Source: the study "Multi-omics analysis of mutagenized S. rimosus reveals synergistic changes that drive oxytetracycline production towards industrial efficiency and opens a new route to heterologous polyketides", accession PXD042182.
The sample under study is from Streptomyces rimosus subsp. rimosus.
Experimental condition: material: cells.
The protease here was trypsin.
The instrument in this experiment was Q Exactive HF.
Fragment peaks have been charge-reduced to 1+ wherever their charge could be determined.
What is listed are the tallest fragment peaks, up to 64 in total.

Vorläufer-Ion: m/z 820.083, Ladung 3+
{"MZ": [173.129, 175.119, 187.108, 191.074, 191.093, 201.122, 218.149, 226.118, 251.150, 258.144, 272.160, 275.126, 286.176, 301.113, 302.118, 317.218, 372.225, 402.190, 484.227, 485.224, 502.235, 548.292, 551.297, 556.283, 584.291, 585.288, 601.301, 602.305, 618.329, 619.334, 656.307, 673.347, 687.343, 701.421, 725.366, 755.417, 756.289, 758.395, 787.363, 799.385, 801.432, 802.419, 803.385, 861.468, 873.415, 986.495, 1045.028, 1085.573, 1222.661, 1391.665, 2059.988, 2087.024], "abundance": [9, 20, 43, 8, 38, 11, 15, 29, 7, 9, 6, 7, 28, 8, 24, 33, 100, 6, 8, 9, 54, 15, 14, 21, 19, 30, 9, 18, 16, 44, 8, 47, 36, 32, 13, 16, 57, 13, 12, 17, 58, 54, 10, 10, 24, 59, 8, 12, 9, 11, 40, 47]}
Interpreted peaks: b2 at 187.108, y2-NH3 at 258.144, b3 at 286.176, internal AND at 301.113, y3 at 372.225, y5 at 601.301, b12++ at 687.343, y15++ at 799.385, b8 at 861.468, y9 at 873.415, y10 at 986.495, y11 at 1085.573, y19 at 2059.988, b20 at 2087.024
ID: SVVLHTSHHTHHVIGSGANDPQK, 0.90
Formula: C105H164N36O33 | Theoretical neutral mass: 2457.2262 Da | Backbone bonds with an ion: 9 of 22 | From protein: 2-methylcitrate dehydratase (prpD, A0ABY3YSM0) | Residues: 313-335 | Measured neutral mass: 2457.227 Da | Order taken from the database: S1-V2, H5-H8, H9-H12, G15-A18, N19-D20, P21-K23